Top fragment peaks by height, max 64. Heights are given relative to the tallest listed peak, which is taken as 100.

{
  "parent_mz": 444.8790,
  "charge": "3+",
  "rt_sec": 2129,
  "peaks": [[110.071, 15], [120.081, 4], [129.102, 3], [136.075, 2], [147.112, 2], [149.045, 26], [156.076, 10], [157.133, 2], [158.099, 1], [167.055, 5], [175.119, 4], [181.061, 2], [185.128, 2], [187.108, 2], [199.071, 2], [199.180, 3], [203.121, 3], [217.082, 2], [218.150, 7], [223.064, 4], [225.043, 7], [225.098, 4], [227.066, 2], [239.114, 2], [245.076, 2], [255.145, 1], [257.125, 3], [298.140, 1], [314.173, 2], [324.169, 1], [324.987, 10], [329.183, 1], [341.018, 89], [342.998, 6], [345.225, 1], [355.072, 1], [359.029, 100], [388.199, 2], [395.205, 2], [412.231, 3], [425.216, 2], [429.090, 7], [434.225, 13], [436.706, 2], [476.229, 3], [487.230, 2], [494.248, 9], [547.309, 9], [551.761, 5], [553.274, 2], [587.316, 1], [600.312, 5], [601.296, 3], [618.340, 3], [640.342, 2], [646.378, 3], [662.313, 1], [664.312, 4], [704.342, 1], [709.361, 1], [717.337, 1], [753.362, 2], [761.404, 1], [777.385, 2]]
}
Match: MVDERDESVPR, high, 90%
Mods: none; Molecular formula: C53H89N17O21S; Monoisotopic mass: 1331.6140 Da; Intensity explained: 6%; Cleavages seen: 5 of 10; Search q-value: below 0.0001; Protein match: DNA ligase A (ligA, P9WNV1); Residues: 600-610; Organism: Mycobacterium tuberculosis; Observed mass: 1331.615 Da; Residues whose order the peaks leave open: E4-D6, E7-P10
Assignments:
  175.12 y1+
  203.12 a2+
  255.15 y2-NH3+
  494.25 y8++
  551.76 y9++
  587.32 y5+
  601.30 y10++

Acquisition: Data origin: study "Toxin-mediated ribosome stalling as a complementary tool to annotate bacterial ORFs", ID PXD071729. Species: Mycobacterium tuberculosis H37Rv. Cleavage enzyme: trypsin. The spectra were recorded on Orbitrap Eclipse.